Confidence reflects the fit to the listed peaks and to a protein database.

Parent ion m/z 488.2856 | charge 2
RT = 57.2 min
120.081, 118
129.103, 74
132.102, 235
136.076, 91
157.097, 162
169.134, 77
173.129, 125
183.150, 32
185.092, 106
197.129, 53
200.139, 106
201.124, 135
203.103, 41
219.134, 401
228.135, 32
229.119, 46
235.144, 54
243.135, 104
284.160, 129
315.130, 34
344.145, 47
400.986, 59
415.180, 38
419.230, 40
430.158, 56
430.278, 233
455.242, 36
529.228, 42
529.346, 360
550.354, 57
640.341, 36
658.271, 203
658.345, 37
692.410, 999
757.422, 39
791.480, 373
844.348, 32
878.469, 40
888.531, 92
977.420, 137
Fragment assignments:
430.278,y4
529.346,y5 +V
692.410,y6 +Y
791.480,y7 +V
888.531,y8 +P
185.092,b2 +SP
284.160,b3 +V
157.097,a2
169.134,PV-28 internal
197.129,PV internal
419.230,VYVG internal
136.076,immonium Y
Top candidate: SPVYVGRVV
ID confidence: almost certain
PTMs: none | Precursor mass error: +1.8 ppm | Matched intensity: 53% | Taxon: Homo sapiens

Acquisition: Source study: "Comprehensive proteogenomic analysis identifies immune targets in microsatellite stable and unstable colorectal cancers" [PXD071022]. The sample was sourced from Homo sapiens. Experimental condition: material: primary tumor tissue (colon); clinical group: colorectal adenocarcinoma; extract: HLA class I peptides (W6/32 immunoprecipitation). Prep note: protease digestion skipped. Acquired on Orbitrap Ascend.